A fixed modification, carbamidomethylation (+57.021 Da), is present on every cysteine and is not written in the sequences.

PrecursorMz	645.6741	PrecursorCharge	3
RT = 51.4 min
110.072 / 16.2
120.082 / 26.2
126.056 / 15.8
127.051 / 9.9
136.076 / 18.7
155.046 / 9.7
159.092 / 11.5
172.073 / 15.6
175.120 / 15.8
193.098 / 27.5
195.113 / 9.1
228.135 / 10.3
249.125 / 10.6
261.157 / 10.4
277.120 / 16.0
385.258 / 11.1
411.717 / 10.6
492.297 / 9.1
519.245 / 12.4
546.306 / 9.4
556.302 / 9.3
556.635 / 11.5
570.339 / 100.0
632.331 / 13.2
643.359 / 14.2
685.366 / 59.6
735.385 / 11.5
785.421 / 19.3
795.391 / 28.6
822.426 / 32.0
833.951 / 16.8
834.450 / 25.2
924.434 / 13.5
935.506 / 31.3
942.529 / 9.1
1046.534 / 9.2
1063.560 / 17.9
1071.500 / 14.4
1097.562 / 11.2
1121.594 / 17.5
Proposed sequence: GNPPPTLHWLHN(deam)GQPLR [0.99]
Modifications: deamidation on N12; Calculated mass: 1933.9911 Da; Share of listed intensity explained: 60%; Protein: NT-3 growth factor receptor (NTRK3, Q16288); Observed mass: 1934.000 Da; Order not fixed by the main ion series: G1-N2, P5-H8, G13-Q14, P15-L16
Explained peaks: 110.072 is imm(H), 155.046 is b2-NH3, 159.092 is imm(W), 172.073 is b2, 175.120 is y1, 195.113 is int PP, 385.258 is y3, 411.717 is y7++, 546.306 is int PPTLH, 556.302 is y14+++, 556.635 is y14+++ isotope, 570.339 is y5, 643.359 is int PPPTLH, 685.366 is y6, 785.421 is y13++, 822.426 is y7, 833.951 is y14++, 834.450 is y14++ isotope, 935.506 is y8, 1121.594 is y9

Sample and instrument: Species sampled: Homo sapiens. Peptides were generated by digestion with trypsin. Fragmented by HCD.